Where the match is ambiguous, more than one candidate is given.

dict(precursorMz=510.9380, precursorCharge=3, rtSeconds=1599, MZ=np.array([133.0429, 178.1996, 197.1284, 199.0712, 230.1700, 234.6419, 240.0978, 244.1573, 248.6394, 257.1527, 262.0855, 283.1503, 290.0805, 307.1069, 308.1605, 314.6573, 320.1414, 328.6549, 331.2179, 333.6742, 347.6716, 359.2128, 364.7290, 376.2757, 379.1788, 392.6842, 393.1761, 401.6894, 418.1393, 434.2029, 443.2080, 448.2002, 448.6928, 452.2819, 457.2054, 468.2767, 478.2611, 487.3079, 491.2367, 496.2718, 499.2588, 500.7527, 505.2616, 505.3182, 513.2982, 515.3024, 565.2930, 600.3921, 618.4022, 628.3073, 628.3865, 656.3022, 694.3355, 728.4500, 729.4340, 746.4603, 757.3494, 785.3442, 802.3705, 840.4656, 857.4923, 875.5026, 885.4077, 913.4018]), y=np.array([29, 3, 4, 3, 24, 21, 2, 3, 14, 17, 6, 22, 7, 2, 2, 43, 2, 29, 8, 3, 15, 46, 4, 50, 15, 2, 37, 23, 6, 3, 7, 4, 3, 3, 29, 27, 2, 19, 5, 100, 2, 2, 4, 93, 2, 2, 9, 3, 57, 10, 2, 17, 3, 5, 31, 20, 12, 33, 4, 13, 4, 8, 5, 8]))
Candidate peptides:
#1 (+229.16)-EHC(+57.02)EQLEK(+229.16) (very strong, 99%)
Modifications: a TMT 6/10/11-plex tag on the N-terminus, carbamidomethylation on C3 and a TMT 6/10/11-plex tag on K8; Calculated monoisotopic mass: 1529.7914 Da; Precursor mass error: +0.5 ppm; Intensity explained: 76%; Bonds covered: 7 of 7; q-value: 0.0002; Taxon: Mus musculus; Order taken from the database: none
Peak labels:
- imm(C(cam)), 133.0429
- whole tag, 230.1700
- y2-H2O++, 244.1573
- b2++, 248.6394
- internal C(+57.02)E-CO, 262.0855
- internal C(+57.02)E, 290.0805
- b3++, 328.6549
- a1, 331.2179
- b1, 359.2128
- y4-H2O++, 364.7290
- y1, 376.2757
- b4++, 393.1761
- internal C(+57.02)EQ, 418.1393
- b5-H2O++, 448.2002
- b5-NH3++, 448.6928
- b5++, 457.2054
- a2, 468.2767
- b2-H2O, 478.2611
- y2-H2O, 487.3079
- b2, 496.2718
- p-NH3+++, 505.2616
- y2, 505.3182
- y3-H2O, 600.3921
- y3, 618.4022
- a3, 628.3073
- b3, 656.3022
- y4-H2O, 728.4500
- y4-NH3, 729.4340
- y4, 746.4603
- a4, 757.3494
- b4, 785.3442
- y5-H2O, 857.4923
- y5, 875.5026
- a5, 885.4077
- b5, 913.4018

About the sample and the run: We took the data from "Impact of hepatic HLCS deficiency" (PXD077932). Taxonomy: Mus musculus. Experimental condition: run type: fraction series; material: liver; genotype: Hlcs floxed; time: 24 h fasted; tmt mix: eGFP-injected control and iCre-injected Hlcs liver knockout; fraction: 11. The digest was prepared with trypsin. The peptide ions were fragmented by HCD; the mass spectrometer was Orbitrap Fusion Lumos.